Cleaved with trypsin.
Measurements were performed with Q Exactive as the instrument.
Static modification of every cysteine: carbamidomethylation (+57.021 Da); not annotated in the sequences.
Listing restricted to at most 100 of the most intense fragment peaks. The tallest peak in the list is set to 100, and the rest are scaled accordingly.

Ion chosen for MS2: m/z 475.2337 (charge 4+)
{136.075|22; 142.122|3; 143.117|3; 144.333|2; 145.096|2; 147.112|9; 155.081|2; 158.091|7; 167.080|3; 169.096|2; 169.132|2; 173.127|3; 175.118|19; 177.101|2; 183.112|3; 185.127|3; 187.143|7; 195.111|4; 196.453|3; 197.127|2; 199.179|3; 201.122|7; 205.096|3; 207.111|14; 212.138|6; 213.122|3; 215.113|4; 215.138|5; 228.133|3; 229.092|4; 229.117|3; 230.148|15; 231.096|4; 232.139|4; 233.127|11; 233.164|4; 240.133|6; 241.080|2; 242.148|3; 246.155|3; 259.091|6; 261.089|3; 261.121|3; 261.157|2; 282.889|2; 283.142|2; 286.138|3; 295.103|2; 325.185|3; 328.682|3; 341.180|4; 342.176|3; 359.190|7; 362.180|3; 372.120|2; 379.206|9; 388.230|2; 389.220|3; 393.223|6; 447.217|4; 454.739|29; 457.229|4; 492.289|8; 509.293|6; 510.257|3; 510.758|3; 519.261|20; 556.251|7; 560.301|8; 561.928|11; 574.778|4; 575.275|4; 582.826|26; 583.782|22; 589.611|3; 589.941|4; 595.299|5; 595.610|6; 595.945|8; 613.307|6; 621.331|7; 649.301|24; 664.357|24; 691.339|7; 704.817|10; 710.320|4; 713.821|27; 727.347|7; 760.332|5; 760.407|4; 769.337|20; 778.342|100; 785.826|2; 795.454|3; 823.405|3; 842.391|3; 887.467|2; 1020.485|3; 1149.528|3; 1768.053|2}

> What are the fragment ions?
y1 +R (175.118), y2 +G (232.139), y3 +F (379.206), y4 +I (492.289), y5 +E (621.331), y6++ +R (389.220), y7++ +M (454.739), y8++ +E (519.261), y9++ +E (583.782), y10++ +M (649.301), y11++ +E (713.821), y12++ +E (778.342), y13++ +K (842.391), y13+++ (561.928), y14+++ +T (595.610), b2 +IT (215.138), y1-NH3 (158.091), y2-NH3 (215.113), y3-NH3 (362.180), y6-NH3 (760.407), y8-NH3 (1020.485), y8-H2O++ (510.257), y9-NH3 (1149.528), y9-H2O++ (574.778), y11-H2O++ (704.817), y12-H2O++ (769.337), b2-H2O (197.127), a2 (187.143), internal FG-CO (177.101), internal FG (205.096), internal TK-H2O (212.138), internal TK (230.148), internal EE-CO (231.096), internal IF-CO (233.164), internal EE-H2O (241.080), internal EE (259.091), internal EM (261.089), internal IF (261.157), internal TKE-H2O (341.180), internal TKE (359.190), y8-H2O++ isotope (510.758), y9-H2O++ isotope (575.275), y14+++ isotope (595.945)

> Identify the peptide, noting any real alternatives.
ITKEEMEEMREIFGR
Match probability: 0.99

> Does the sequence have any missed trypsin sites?
2, C-terminal to K3 and R10.

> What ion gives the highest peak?
That's y12++ at m/z 778.342, in other words the last 12 residues (EEMEEMREIFGR), charge 2+.

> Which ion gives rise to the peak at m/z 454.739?
m/z 454.739 is assigned as y7++, that is, the last 7 residues (MREIFGR), charge 2+.

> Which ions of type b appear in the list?
b2.